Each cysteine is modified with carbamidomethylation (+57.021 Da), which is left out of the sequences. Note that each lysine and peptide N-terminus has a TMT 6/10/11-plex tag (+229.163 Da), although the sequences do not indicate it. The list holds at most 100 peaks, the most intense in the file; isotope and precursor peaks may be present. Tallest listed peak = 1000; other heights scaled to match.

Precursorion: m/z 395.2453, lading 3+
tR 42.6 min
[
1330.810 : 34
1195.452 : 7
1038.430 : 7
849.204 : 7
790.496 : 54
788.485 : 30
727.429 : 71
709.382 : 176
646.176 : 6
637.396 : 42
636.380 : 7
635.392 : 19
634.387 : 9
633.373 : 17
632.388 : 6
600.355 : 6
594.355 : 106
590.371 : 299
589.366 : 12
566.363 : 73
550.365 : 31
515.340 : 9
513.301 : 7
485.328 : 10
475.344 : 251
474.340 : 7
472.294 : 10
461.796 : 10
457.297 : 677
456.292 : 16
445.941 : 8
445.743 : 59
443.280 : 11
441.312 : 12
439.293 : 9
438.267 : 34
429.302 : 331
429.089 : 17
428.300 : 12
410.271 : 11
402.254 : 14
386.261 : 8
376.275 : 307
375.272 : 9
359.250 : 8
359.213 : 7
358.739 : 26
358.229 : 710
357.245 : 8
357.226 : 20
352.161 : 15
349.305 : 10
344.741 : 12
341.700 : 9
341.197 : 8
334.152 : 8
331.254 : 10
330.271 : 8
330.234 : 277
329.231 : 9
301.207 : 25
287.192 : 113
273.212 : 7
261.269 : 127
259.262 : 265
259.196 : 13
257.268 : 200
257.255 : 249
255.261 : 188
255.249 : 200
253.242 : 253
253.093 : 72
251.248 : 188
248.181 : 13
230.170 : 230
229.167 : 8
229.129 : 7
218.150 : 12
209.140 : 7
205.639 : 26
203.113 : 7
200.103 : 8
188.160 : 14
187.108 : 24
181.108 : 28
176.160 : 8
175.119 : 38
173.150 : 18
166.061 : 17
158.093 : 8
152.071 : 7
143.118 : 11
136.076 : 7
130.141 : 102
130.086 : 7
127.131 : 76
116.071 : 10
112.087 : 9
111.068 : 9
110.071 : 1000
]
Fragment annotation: y(1) +K (376.275); y(2) +V (475.344); y(3) +D (590.371); y(4) +H (727.429); b(1) +G (287.192); b(2) +A (358.229); b(3) +V (457.297); b(4) +H (594.355); b(5) +D (709.382); y(1)-NH3 (359.250); a(1) (259.196); a(2) (330.234); a(3) (429.302); a(4) (566.363); int HD (253.093); int VHD (352.161); Imm-H (110.071); tag ion (230.170); reporter (127.131); reporter (130.141)
Best hit: GAVHDVK
Match confidence: 99%
Calculated monoisotopic mass: 1182.7127 Da | Mass error: +1.2 ppm | Matched intensity: 64% | Bond coverage: 6 of 6 | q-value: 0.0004 | From protein: Dermcidin (DCD, P81605) | Position in protein: 97-103 | Neutral mass: 1182.714 Da | Order taken from the database: none

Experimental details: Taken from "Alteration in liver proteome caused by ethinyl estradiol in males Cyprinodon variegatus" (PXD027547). The sample is from Cyprinodon variegatus. Recorded for this sample: run type: fraction series; material: liver; sex: male; TMT mix: 5 ethinyl estradiol 100 ng/L pools and 5 solvent control (DMSO) pools; time: 7 days exposure. Proteins were proteolysed with trypsin. The experiment used LTQ Orbitrap Elite as its mass spectrometer.